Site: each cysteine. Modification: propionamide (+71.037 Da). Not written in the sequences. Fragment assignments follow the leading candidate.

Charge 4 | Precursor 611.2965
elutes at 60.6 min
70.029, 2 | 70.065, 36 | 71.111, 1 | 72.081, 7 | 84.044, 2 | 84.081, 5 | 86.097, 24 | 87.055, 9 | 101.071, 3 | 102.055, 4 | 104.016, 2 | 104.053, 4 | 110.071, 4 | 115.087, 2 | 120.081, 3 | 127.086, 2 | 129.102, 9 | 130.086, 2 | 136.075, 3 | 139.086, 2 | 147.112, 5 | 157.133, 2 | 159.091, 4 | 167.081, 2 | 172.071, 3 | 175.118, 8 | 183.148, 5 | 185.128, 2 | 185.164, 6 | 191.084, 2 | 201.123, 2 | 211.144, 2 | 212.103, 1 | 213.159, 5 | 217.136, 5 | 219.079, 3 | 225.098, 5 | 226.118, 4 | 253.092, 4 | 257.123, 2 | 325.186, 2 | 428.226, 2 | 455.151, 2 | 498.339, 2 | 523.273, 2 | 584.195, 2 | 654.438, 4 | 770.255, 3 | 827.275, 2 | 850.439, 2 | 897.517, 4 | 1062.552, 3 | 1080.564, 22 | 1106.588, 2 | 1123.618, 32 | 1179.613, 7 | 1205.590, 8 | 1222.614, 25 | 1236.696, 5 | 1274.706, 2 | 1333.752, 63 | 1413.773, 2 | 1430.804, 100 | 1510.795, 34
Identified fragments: [(70.065, "immonium P"), (84.044, "immonium E-H2O"), (86.097, "immonium L/I"), (87.055, "immonium N"), (101.071, "immonium Q"), (102.055, "immonium E"), (110.071, "immonium H"), (172.071, "internal-GN"), (175.118, "y1"), (183.148, "internal-PI-CO"), (211.144, "internal-PI"), (212.103, "internal-NP"), (225.098, "b2"), (253.092, "internal-HD"), (455.151, "b4"), (498.339, "y4"), (584.195, "b5"), (654.438, "y5"), (770.255, "b7"), (897.517, "y7"), (1106.588, "y9-NH3"), (1123.618, "y9"), (1236.696, "y10"), (1333.752, "y11"), (1413.773, "y12-NH3"), (1430.804, "y12")]
Candidate peptides:
1. SHDDEEGAGNPPIPEQDRPLLR [99%]
Precursor mass error: -0.1 ppm
Explained intensity: 63%
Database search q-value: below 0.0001
Organism: Homo sapiens
Precursor neutral mass: 2441.157 Da
Stretches of unproven order: S1-H2, E6-G7, A8-N10, P14-E15, Q16-D17, P19-L21

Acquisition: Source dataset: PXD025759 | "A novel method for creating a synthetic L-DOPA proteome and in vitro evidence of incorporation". The sample originates from Homo sapiens. Recorded for this sample: strain: SH-SY5Y; material: cell lysate tryptic digest (pooled, untreated cells); treatment: none (unconverted control digest); dose: none. The digesting enzyme was trypsin. Note that the instrument was Q Exactive.